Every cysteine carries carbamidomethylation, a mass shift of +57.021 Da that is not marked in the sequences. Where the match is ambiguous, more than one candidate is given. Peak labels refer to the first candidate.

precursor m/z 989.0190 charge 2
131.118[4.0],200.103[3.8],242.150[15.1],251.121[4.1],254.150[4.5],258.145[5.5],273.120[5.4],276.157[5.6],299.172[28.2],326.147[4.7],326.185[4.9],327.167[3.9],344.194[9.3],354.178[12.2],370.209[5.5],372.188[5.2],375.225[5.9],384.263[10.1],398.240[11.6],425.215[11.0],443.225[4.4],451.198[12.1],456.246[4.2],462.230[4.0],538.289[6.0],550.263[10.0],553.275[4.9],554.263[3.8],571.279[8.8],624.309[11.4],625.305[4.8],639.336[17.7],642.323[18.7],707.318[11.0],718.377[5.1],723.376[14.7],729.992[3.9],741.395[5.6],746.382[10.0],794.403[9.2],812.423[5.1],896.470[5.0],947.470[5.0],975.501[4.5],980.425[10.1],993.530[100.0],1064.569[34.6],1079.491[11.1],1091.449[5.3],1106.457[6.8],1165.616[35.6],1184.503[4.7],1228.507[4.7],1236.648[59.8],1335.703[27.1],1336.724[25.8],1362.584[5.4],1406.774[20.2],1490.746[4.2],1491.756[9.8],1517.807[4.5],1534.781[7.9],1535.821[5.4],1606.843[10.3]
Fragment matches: 276.157 y2 +EK, 375.225 y3 +V, 538.289 y4 +Y, 639.336 y5 +T, 896.470 y8 +GSI, 993.530 y9 +P, 1064.569 y10 +A, 1165.616 y11 +T, 1236.648 y12 +A, 1335.703 y13 +V, 1406.774 y14 +A, 273.120 b4, 372.188 b5 +V, 443.225 b6 +A, 571.279 b7 +Q, 642.323 b8 +A, 741.395 b9 +V, 812.423 b10 +A, 258.145 y2-H2O, 975.501 y9-H2O, 1517.807 y15-NH3, 354.178 b5-H2O, 425.215 b6-H2O, 553.275 b7-H2O, 554.263 b7-NH3, 624.309 b8-H2O, 625.305 b8-NH3, 723.376 b9-H2O, 344.194 a5, 200.103 internal AQ, 242.150 internal AVA, 299.172 internal VAQ, 327.167 internal TAPG, 370.209 internal VAQA, 456.246 internal PGSIT
Plausible peptides:
1. GSAGVAQAVATAPGSITYVEK | 99%
Elemental formula: C86H141N23O30
Calculated monoisotopic mass: 1976.0215 Da
Precursor error: +1.0 ppm
Intensity explained: 70%
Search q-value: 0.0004
Precursor neutral mass: 1976.023 Da

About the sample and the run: Proteins were proteolysed with trypsin. Fragment spectra were generated by HCD and measured on Q Exactive.